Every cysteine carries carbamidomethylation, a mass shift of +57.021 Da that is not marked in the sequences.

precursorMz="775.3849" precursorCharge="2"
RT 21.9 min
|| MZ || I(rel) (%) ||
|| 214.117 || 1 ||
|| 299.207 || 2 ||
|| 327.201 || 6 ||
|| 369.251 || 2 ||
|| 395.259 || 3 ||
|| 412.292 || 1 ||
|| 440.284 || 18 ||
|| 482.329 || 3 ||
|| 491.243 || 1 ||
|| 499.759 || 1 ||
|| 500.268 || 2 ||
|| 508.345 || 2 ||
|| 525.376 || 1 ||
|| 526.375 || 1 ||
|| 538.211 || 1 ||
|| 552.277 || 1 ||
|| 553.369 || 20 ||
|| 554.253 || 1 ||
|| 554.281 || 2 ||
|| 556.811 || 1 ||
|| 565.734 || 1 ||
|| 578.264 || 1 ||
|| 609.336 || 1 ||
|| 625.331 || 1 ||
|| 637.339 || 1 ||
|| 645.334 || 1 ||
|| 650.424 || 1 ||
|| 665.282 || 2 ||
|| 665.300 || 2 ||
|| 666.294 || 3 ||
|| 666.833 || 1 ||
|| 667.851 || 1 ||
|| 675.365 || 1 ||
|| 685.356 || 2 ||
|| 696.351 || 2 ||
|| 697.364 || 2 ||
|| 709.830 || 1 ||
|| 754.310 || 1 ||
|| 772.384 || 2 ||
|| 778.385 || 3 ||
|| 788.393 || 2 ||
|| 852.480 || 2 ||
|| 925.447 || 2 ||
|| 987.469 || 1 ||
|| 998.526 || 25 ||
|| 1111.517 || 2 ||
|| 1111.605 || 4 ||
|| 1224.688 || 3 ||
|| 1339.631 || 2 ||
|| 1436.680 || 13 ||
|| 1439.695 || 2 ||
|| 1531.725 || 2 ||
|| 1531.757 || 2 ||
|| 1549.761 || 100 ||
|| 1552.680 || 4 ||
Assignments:
| m/z | ion |
|---|---|
| 491.243 | y4 |
| 578.264 | y5 +S |
| 665.300 | y6 +S |
| 778.385 | y7 +L |
| 925.447 | y8 +F |
| 1111.517 | y10 +DA |
| 1339.631 | y12 +LD |
| 1436.680 | y13 +P |
| 554.281 | b5 |
| 772.384 | b7 +AF |
| 709.830 | y13-H2O++ |
| 1549.761 | precursor |
Best match: LPLDDAFLSSMQGR
Probability correct: 0.90
PTMs: none | Calculated monoisotopic mass: 1548.7606 Da | Error: -3.5 ppm | Explained intensity: 49% | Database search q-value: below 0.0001 | Protein's organism: Akkermansia muciniphila | Observed mass: 1548.755 Da | Order not shown by the fragments: L3-D4, M11-R14

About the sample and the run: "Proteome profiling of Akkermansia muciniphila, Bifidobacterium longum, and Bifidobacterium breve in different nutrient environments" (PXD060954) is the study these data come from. The sample is from Akkermansia muciniphila ATCC BAA-835. Experimental condition: strain: ATCC BAA-835; treatment: monoculture; medium: BHI base medium; material: cell pellet; time: 24 h. Proteolysis: trypsin. Data were collected on timsTOF Pro.